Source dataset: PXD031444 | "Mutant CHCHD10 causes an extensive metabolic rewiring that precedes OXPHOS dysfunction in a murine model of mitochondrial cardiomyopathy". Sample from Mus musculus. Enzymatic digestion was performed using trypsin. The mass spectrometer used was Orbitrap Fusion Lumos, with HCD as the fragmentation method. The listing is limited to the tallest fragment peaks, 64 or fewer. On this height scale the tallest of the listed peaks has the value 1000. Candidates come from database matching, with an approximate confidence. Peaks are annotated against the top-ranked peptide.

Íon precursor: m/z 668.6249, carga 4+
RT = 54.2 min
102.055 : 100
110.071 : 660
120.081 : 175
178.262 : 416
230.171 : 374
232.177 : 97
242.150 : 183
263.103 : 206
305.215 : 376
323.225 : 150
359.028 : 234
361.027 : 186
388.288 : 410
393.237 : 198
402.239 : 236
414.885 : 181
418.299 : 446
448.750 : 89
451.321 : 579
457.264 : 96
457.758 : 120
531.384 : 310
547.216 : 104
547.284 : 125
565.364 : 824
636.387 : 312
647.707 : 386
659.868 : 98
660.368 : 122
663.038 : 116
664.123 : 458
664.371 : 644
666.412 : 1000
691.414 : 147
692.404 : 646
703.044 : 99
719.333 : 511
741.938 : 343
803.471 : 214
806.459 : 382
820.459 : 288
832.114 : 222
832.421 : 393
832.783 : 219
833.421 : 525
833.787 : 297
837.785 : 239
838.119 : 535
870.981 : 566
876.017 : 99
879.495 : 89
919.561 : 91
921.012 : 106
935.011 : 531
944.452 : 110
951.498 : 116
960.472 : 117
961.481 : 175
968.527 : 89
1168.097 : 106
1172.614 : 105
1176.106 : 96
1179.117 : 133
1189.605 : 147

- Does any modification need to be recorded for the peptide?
  Yes; a TMTpro tag on the N-terminus, carbamidomethylation on C3, a TMTpro tag on K6 and a TMTpro tag on K14.

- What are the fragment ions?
  451.321,y1
565.364,y2
666.412,y3
803.471,y4
402.239,y4^2
1189.605,y7
418.299,b1
531.384,b2
691.414,b3
820.459,b4
951.498,b5
692.404,b6^2
741.938,b7^2
806.459,b8^2
870.981,b9^2
935.011,b10^2
703.044,b12^3
393.237,y4-18^2
457.264,y5-18^2
457.758,y5-17^2
664.123,parent-18^4
664.371,parent-17^4
102.055,E immonium
110.071,H immonium
305.215,tag ion

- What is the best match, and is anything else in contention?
  (+304.21)-LIC(+57.02)EMK(+304.21)VEEQHTNK(+304.21) - 99%

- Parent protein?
  Acyl-coenzyme A thioesterase 13 (Acot13, Q9CQR4), residues 38 to 51.

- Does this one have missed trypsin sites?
  Missed cleavages: 1; C-terminal to K6.

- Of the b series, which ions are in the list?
  b1, b2, b3, b4, b5, b6, b7, b8, b9, b10 and b12.